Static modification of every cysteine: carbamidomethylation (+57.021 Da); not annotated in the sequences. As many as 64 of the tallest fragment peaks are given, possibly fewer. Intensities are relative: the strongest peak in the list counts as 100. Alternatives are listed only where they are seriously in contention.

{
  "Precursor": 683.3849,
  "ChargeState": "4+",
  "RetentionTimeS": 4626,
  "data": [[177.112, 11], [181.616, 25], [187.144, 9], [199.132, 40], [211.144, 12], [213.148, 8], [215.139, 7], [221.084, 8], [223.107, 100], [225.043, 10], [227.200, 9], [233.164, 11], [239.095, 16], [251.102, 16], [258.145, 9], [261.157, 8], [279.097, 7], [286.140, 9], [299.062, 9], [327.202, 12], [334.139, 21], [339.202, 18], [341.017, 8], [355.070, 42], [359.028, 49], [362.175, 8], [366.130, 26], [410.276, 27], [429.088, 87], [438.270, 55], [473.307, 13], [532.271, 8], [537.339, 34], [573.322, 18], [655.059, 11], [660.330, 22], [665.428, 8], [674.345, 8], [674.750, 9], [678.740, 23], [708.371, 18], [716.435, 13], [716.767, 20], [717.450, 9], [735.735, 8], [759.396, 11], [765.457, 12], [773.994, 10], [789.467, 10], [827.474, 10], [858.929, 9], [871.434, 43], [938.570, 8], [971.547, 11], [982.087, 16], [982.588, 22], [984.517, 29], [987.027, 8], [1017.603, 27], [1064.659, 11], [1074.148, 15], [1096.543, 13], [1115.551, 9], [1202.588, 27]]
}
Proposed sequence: SYDAFLASESLIKQIPRLLGPGLNK (0.90)
PTMs: none | Molecular formula: C125H204N32O36 | Precursor error: -0.4 ppm | Explained intensity: 33% | Backbone bonds with an ion: 11 of 24 | Precursor neutral mass: 2729.510 Da
Interpreted peaks:
m/z 223.107: a2
m/z 1017.603: y19++
m/z 366.130: b3
m/z 678.740: y19+++
m/z 982.588: y18++ M+1
m/z 334.139: internal DAF
m/z 716.767: y20+++ M+1
m/z 339.202: internal QIP
m/z 251.102: b2
m/z 982.087: y18++
m/z 1074.148: y20++
m/z 716.435: y20+++
m/z 765.457: y21+++
m/z 655.059: y18+++
m/z 1064.659: y10
m/z 773.994: y14++
m/z 827.474: y23+++
m/z 717.450: y13++
m/z 938.570: y17++
m/z 261.157: y2

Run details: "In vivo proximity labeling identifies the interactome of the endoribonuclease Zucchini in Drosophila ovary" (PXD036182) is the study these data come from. Sampled organism(s): Drosophila melanogaster. Recorded for this sample: material: ovary; extract: streptavidin-enriched biotinylated peptides. Proteins were cut into peptides with trypsin. Instrument = Orbitrap Eclipse; fragmentation = HCD.